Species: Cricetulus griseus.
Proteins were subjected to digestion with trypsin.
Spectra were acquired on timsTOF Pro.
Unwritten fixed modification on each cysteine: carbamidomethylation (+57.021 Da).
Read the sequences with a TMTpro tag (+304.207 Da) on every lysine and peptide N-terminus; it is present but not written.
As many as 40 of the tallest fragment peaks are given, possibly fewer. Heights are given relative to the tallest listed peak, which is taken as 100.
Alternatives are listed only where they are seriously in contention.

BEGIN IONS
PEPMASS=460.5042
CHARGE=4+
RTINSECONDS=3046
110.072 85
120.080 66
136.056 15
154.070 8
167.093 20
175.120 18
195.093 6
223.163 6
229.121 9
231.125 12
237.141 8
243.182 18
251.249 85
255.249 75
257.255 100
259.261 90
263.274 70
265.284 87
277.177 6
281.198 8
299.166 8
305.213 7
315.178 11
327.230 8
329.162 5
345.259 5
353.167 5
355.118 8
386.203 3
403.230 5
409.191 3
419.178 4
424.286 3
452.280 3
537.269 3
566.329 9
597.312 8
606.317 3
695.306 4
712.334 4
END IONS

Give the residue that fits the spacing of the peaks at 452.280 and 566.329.
With a residue mass of 114.043, asparagine (N) matches the gap of 114.049.

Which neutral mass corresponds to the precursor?
Neutral mass = 4 × (m/z − 1.00728) = 1837.988 Da.

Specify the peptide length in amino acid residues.
A total of 10 residues.

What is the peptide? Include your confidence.
1. FNEKDGHVER [0.99]

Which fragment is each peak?
- 110.072: imm. H
- 120.080: imm. F
- 175.120: y1
- 305.213: tag ion
- 386.203: y3-NH3
- 403.230: y3
- 424.286: a1
- 452.280: b1
- 566.329: b2
- 597.312: y5
- 695.306: y6-NH3
- 712.334: y6

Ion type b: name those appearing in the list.
b1 and b2.